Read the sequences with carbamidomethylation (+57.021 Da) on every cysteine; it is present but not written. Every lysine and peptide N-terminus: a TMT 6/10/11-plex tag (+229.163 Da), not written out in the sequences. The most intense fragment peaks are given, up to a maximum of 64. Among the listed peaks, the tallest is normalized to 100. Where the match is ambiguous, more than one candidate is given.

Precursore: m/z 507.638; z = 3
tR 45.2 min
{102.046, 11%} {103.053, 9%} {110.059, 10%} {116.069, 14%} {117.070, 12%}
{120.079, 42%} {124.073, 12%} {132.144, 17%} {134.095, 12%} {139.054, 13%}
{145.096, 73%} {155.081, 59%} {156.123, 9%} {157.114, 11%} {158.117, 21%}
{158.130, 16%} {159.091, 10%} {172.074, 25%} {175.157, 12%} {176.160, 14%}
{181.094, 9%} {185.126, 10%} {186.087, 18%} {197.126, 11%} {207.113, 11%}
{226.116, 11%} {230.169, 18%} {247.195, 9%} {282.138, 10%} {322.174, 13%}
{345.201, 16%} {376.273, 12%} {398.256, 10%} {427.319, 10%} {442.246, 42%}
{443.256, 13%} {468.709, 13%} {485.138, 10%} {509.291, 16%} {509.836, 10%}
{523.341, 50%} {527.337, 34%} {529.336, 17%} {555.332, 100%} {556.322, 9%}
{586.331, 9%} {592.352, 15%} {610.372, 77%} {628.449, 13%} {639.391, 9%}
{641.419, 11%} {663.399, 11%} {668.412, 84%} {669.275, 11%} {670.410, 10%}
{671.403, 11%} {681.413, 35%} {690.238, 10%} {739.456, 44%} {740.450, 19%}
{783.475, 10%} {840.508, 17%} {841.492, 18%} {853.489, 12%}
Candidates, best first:
- DPLLATASFK 0.99
PTMs: only the fixed ones
Molecular formula: C65[13C]8H119N13[15N]2O19
Matched intensity: 47%
Neutral mass: 1519.892 Da
Stretches of unproven order: none
Ions assigned:
immonium F: 120.079
internal LA: 185.126
cleaved tag: 230.169
b1: 345.201
y1: 376.273
b2: 442.246
y2: 523.341
a3: 527.337
b3: 555.332
y3-H2O: 592.352
y3: 610.372
y4-H2O: 663.399
b4: 668.412
y4: 681.413
b5: 739.456
b6: 840.508
y6: 853.489

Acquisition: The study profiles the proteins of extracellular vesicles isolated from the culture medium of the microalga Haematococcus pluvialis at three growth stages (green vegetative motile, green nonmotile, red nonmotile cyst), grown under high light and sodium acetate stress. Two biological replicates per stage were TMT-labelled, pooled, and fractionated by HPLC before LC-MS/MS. Conditions of this sample: organism: Haematococcus pluvialis; material: extracellular vesicles from culture medium; treatment: high light (350 µmol/m2/s) and sodium acetate (45 mM) stress; extract: exosome protein extraction kit, tryptic peptides; method: TMT labelling, HPLC fractionation, LC-MS/MS. Proteins were cut into peptides with trypsin.